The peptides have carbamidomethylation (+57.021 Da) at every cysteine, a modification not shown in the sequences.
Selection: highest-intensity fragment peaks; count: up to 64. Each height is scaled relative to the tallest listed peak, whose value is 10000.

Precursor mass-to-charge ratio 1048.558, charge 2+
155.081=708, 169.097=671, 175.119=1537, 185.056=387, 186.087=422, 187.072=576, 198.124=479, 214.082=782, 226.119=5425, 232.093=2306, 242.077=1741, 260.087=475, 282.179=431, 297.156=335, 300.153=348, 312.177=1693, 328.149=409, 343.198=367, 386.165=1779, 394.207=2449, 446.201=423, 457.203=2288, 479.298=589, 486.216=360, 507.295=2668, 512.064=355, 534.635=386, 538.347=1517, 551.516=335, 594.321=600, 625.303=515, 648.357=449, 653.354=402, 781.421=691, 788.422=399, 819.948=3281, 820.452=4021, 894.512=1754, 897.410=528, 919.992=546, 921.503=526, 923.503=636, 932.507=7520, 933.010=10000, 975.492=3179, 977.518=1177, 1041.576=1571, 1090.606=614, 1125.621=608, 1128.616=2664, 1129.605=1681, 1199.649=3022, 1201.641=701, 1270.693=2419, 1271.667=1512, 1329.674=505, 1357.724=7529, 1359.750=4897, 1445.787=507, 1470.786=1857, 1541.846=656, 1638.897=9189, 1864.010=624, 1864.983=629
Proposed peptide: [Acetyl]-SSLGAPAISAASFLQDLIHR
Confidence: near certain, 99%
Mods: acetylation on the N-terminus
Calculated monoisotopic mass: 2095.1062 Da
Bonds covered: 13 of 19
Protein's organism: Homo sapiens
Precursor neutral mass: 2095.101 Da
Peak identities:
155.081=708 (none), 169.097=671 (none), 175.119=1537 (y1), 185.056=387 (none), 186.087=422 (none), 187.072=576 (none), 198.124=479 (none), 214.082=782 (none), 226.119=5425 (internal GAP), 232.093=2306 (none), 242.077=1741 (none), 260.087=475 (none), 282.179=431 (internal PAI), 297.156=335 (internal GAPA), 300.153=348 (none), 312.177=1693 (y2), 328.149=409 (none), 343.198=367 (internal AISA), 386.165=1779 (none), 394.207=2449 (none), 446.201=423 (none), 457.203=2288 (none), 479.298=589 (none), 486.216=360 (none), 507.295=2668 (none), 512.064=355 (none), 534.635=386 (none), 538.347=1517 (y4), 551.516=335 (none), 594.321=600 (none), 625.303=515 (none), 648.357=449 (none), 653.354=402 (none), 781.421=691 (y6), 788.422=399 (none), 819.948=3281 (y15 2+), 820.452=4021 (y15 2+ isotope), 894.512=1754 (y7), 897.410=528 (none), 919.992=546 (none), 921.503=526 (none), 923.503=636 (none), 932.507=7520 (none), 933.010=10000 (none), 975.492=3179 (none), 977.518=1177 (none), 1041.576=1571 (y8), 1090.606=614 (none), 1125.621=608 (none), 1128.616=2664 (y9), 1129.605=1681 (none), 1199.649=3022 (y10), 1201.641=701 (none), 1270.693=2419 (y11), 1271.667=1512 (none), 1329.674=505 (none), 1357.724=7529 (y12), 1359.750=4897 (none), 1445.787=507 (none), 1470.786=1857 (y13), 1541.846=656 (y14), 1638.897=9189 (y15), 1864.010=624 (none), 1864.983=629 (none)

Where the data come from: Derived from Homo sapiens. The sample: run type: fraction series; strain: Hep3B; material: cells; health: hepatocellular carcinoma; method: Q Exactive, data-dependent LC-MS/MS; fraction: fraction 18. Fragmentation by HCD.